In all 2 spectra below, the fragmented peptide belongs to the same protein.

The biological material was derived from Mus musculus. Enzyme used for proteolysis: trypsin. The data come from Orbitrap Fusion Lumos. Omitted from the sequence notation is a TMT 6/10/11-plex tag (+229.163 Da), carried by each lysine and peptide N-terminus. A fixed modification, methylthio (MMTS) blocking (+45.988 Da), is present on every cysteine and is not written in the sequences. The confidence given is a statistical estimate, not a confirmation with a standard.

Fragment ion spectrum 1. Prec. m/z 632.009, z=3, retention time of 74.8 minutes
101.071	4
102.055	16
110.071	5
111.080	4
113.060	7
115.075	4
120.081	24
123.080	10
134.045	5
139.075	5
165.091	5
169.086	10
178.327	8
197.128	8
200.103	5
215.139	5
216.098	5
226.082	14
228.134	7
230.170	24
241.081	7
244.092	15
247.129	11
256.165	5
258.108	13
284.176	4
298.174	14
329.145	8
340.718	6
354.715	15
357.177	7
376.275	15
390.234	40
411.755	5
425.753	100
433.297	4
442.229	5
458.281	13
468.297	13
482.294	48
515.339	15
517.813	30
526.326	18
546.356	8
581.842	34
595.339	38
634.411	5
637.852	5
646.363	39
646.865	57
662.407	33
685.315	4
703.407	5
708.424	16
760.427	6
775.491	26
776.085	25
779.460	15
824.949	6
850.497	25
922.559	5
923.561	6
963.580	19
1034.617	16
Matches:
  VEHIAALAQELNELD	very strong
Peaks accounted for:
101.071	4	Imm-Q
102.055	16	Imm-E
110.071	5	Imm-H
111.080	4	none
113.060	7	none
115.075	4	none
120.081	24	none
123.080	10	none
134.045	5	y1
139.075	5	none
165.091	5	none
169.086	10	none
178.327	8	none
197.128	8	none
200.103	5	internal AQ
215.139	5	none
216.098	5	internal NE-CO
226.082	14	internal NE-H2O
228.134	7	internal LN
230.170	24	whole tag
241.081	7	none
244.092	15	internal NE
247.129	11	y2
256.165	5	internal IAA
258.108	13	internal QE
284.176	4	none
298.174	14	b3 2+
329.145	8	internal AQE
340.718	6	none
354.715	15	b4 2+
357.177	7	internal ELN
376.275	15	none
390.234	40	b5 2+
411.755	5	none
425.753	100	b6 2+
433.297	4	none
442.229	5	internal LAQE
458.281	13	b2
468.297	13	none
482.294	48	b7 2+
515.339	15	none
517.813	30	b8 2+
526.326	18	none
546.356	8	none
581.842	34	b9 2+
595.339	38	b3
634.411	5	none
637.852	5	b10-NH3 2+
646.363	39	b10 2+
646.865	57	b10 2+ 13C
662.407	33	none
685.315	4	none
703.407	5	none
708.424	16	b4
760.427	6	none
775.491	26	none
776.085	25	none
779.460	15	b5
824.949	6	none
850.497	25	b6
922.559	5	none
923.561	6	none
963.580	19	b7
1034.617	16	b8

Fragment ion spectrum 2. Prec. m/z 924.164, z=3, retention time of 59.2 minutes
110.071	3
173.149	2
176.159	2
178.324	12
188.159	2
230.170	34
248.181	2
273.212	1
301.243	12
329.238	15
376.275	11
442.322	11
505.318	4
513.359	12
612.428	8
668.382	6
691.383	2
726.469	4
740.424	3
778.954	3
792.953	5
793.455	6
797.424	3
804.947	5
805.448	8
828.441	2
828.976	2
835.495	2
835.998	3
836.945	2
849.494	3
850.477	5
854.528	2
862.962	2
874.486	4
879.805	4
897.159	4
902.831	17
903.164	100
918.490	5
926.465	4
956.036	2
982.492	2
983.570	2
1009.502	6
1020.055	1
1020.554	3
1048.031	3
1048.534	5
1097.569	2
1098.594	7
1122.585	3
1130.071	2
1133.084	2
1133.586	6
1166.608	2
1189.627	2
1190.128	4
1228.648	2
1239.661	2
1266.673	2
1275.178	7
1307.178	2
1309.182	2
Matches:
  VLAVNQEN(deam)EKLM(ox)EEYEK	very strong
Peaks accounted for:
110.071	3	none
173.149	2	none
176.159	2	none
178.324	12	none
188.159	2	none
230.170	34	whole tag
248.181	2	none
273.212	1	none
301.243	12	a1
329.238	15	b1
376.275	11	y1
442.322	11	b2
505.318	4	y2
513.359	12	b3
612.428	8	b4
668.382	6	y3
691.383	2	none
726.469	4	b5
740.424	3	none
778.954	3	none
792.953	5	b10 2+
793.455	6	b10 2+ 13C
797.424	3	y4
804.947	5	y9-CH4SO 2+
805.448	8	y9-CH4SO 2+ 13C
828.441	2	none
828.976	2	none
835.495	2	none
835.998	3	none
836.945	2	y9 2+
849.494	3	b11 2+
850.477	5	none
854.528	2	b6
862.962	2	none
874.486	4	none
879.805	4	none
897.159	4	none
902.831	17	p-CH4SO 3+
903.164	100	none
918.490	5	p-NH3 3+
926.465	4	y5
956.036	2	none
982.492	2	none
983.570	2	b7
1009.502	6	y6-CH4SO
1020.055	1	none
1020.554	3	none
1048.031	3	none
1048.534	5	none
1097.569	2	none
1098.594	7	b8
1122.585	3	y7-CH4SO
1130.071	2	none
1133.084	2	none
1133.586	6	b15 2+
1166.608	2	none
1189.627	2	none
1190.128	4	none
1228.648	2	none
1239.661	2	none
1266.673	2	none
1275.178	7	none
1307.178	2	none
1309.182	2	none

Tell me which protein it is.
Alpha-actinin-3 (Actn3, O88990).

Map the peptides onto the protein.
VLAVNQENEKLMEEYEK (278-294), VEHIAALAQELNELD (464-478).

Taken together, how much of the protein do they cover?
4% of the sequence (32 out of 900 residues).